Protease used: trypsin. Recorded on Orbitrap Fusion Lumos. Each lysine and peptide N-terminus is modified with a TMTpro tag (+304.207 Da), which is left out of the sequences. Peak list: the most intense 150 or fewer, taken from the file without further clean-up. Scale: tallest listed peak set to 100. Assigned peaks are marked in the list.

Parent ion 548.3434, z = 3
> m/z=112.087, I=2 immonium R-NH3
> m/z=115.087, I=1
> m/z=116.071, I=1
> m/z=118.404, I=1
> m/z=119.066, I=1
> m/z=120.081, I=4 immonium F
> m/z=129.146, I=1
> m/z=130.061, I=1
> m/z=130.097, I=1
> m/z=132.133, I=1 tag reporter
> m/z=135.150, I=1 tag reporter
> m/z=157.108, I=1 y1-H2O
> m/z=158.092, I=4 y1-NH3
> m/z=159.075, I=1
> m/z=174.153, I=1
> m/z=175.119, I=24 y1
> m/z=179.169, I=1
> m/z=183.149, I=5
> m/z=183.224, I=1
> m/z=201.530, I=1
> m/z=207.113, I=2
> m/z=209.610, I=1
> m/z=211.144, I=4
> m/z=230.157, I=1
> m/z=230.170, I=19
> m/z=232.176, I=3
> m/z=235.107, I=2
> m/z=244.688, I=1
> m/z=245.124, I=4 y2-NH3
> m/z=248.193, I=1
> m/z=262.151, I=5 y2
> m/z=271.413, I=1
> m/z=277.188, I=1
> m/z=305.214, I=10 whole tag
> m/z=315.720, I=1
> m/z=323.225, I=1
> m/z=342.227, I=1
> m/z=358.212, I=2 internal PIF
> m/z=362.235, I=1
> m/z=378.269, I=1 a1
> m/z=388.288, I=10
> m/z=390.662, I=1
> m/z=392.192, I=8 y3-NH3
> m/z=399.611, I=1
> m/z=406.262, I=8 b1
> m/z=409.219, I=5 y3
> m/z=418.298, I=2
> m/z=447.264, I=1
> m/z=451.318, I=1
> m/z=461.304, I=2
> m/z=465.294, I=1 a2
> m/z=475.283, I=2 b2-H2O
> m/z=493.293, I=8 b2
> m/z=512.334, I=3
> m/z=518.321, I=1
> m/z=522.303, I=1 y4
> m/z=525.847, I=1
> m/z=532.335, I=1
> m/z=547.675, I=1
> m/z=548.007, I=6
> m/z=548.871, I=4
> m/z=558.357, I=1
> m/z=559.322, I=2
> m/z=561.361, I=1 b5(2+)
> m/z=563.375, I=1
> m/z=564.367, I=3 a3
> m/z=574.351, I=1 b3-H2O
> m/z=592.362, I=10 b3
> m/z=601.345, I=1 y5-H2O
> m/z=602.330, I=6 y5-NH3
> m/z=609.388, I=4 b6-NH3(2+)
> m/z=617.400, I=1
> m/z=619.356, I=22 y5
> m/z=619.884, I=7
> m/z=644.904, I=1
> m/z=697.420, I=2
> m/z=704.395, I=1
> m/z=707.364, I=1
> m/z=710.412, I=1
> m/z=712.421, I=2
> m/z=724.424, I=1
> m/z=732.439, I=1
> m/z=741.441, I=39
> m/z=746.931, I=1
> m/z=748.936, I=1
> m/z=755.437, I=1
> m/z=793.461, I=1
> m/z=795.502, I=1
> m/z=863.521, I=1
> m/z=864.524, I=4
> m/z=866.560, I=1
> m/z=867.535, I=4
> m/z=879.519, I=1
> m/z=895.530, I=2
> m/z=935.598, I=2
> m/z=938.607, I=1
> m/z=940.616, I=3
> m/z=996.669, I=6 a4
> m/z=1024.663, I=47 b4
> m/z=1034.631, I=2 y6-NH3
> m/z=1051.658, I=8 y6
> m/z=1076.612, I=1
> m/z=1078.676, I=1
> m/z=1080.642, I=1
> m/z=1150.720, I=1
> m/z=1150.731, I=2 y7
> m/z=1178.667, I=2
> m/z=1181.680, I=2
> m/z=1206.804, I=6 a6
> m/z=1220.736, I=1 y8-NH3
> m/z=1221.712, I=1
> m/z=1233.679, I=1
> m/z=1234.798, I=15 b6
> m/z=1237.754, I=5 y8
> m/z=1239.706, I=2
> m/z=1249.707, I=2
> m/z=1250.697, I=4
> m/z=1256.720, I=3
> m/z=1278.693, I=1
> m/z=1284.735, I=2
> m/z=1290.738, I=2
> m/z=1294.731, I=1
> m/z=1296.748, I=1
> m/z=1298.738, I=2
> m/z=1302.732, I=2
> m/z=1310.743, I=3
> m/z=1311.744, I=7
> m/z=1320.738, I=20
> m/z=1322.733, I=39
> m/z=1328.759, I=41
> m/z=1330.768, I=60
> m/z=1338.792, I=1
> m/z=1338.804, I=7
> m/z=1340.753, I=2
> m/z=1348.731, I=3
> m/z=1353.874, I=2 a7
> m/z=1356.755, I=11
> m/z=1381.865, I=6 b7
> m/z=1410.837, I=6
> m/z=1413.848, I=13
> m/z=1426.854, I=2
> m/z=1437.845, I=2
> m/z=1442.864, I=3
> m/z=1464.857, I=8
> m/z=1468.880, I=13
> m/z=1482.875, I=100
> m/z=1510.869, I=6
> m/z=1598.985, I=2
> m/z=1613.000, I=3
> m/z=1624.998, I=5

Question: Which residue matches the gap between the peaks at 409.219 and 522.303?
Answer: They sit 113.084 apart, and that matches leucine or isoleucine (L/I) (residue mass 113.084).

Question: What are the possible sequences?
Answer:
#1 TSVKPIFSR - 99%

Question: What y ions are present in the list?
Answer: y1, y2, y3, y4, y5, y6, y7 and y8.

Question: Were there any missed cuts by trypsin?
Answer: None were missed.

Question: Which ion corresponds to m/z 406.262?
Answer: That's b1 at m/z 406.262, in other words the first residue (T), charge 1+.

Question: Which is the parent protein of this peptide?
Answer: NADH dehydrogenase [ubiquinone] 1 alpha subcomplex subunit 6 (Ndufa6, Q9CQZ5), residues 18 to 26.